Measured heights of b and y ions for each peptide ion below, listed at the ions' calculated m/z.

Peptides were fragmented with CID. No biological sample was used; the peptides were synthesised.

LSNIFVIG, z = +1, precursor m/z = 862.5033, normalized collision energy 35
<pre>
315.166 : 1 = b3
428.250 : 4 = b4
435.260 : 2 = y4
575.319 : 13 = b5
674.387 : 78 = b6
749.419 : 2 = y7
787.471 : 100 = b7
</pre>

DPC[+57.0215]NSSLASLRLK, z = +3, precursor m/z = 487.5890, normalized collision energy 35
<pre>
147.113 : 3 = y1
213.087 : 8 = b2
260.197 : 4 = y2
265.195 : 2 = y4^2
308.711 : 5 = y5^2
344.229 : 11 = y6^2
373.118 : 12 = b3
400.771 : 10 = y7^2
416.298 : 6 = y3
444.287 : 13 = y8^2
529.382 : 6 = y4
544.825 : 54 = y10^2
601.285 : 7 = b11^2
616.414 : 26 = y5
624.840 : 100 = y11^2
657.827 : 6 = b12^2
661.225 : 5 = b6
673.366 : 7 = y12^2
687.451 : 16 = y6
774.309 : 6 = b7
800.535 : 2 = y7
845.346 : 4 = b8
</pre>

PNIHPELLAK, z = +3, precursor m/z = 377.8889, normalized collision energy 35
<pre>
147.113 : 5 = y1
212.103 : 6 = b2
218.150 : 9 = y2
231.627 : 5 = b4^2
325.187 : 6 = b3
331.234 : 5 = y3
335.710 : 100 = y6^2
344.674 : 7 = b6^2
401.216 : 10 = b7^2
404.240 : 8 = y7^2
444.318 : 17 = y4
457.758 : 11 = b8^2
460.782 : 8 = y8^2
462.246 : 25 = b4
493.277 : 6 = b9^2
517.803 : 22 = y9^2
573.361 : 4 = y5
670.413 : 13 = y6
801.425 : 3 = b7
807.472 : 2 = y7
914.509 : 1 = b8
</pre>

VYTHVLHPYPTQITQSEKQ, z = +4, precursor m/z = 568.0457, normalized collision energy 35
<pre>
275.171 : 2 = y2
310.156 : 3 = y5^2
360.680 : 9 = y6^2
404.214 : 5 = y3
417.222 : 4 = y7^2
474.259 : 19 = b8^2
479.582 : 7 = b12^3
491.246 : 23 = y4
517.277 : 17 = b13^3
531.775 : 3 = y9^2
550.959 : 100 = b14^3
557.290 : 2 = y14^3
593.646 : 6 = b15^3
619.305 : 27 = y5
622.656 : 14 = b16^3
654.840 : 3 = b11^2
665.671 : 2 = b17^3
669.681 : 4 = y17^3
708.369 : 19 = b18^3
710.359 : 5 = y12^2
713.398 : 2 = b6
718.870 : 77 = b12^2
720.352 : 40 = y6
775.412 : 56 = b13^2
778.889 : 3 = y13^2
825.936 : 8 = b14^2
833.436 : 3 = y7
850.457 : 2 = b7
889.965 : 3 = b15^2
998.002 : 14 = b17^2
</pre>

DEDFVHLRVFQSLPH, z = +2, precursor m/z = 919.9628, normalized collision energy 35
<pre>
360.104 : 4 = b3
366.214 : 3 = y3
453.246 : 11 = y4
507.172 : 5 = b4
548.817 : 1 = y9^2
581.304 : 5 = y5
606.241 : 9 = b5
617.346 : 17 = y10^2
666.880 : 11 = y11^2
693.844 : 9 = b11^2
728.373 : 74 = y6
737.360 : 45 = b12^2
740.415 : 100 = y12^2
743.299 : 14 = b6
793.902 : 57 = b13^2
797.928 : 33 = y13^2
827.441 : 14 = y7
842.428 : 48 = b14^2
856.384 : 30 = b7
862.449 : 82 = y14^2
</pre>